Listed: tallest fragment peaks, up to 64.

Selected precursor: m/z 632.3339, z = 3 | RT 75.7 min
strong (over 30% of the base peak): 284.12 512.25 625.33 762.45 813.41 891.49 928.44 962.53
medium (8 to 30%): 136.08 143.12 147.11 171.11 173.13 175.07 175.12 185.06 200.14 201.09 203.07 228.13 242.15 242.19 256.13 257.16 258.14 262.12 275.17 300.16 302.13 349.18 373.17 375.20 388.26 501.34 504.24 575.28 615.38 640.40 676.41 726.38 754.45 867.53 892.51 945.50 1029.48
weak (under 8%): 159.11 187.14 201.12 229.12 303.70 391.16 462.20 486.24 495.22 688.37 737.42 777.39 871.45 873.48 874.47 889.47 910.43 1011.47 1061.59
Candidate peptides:
  SSSNKGLLSAQVLDYGQK: strong, 90%
Source protein: Xaa-Pro dipeptidyl-peptidase (pepX, Q8DVS2)
Protein positions: 623-640
Observed mass: 1893.980 Da
Fragment matches:
Imm-Y: 136.08
b2: 175.07
y2: 275.17
y2-NH3: 258.14
y1: 147.11
b5: 504.24
b10: 945.50
y2-H2O: 257.16
b5-H2O: 486.24
b9: 874.47
Probably co-isolated: LKLDAVNLTDSTLYSSR (3+, m/z 632.68): y1 175.12, b2 242.19, y3 349.18, y4 512.25, y5 625.33, b6 640.40, y6 726.38, b7 754.45, y7 813.41, b8 867.53, y8 928.44, y9 1029.48

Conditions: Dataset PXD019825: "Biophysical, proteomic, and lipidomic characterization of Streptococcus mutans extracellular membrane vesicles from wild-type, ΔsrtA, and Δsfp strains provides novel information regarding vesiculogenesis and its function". Sample species: Streptococcus mutans serotype C. The protein sample was treated with trypsin for digestion. The data come from Q Exactive HF.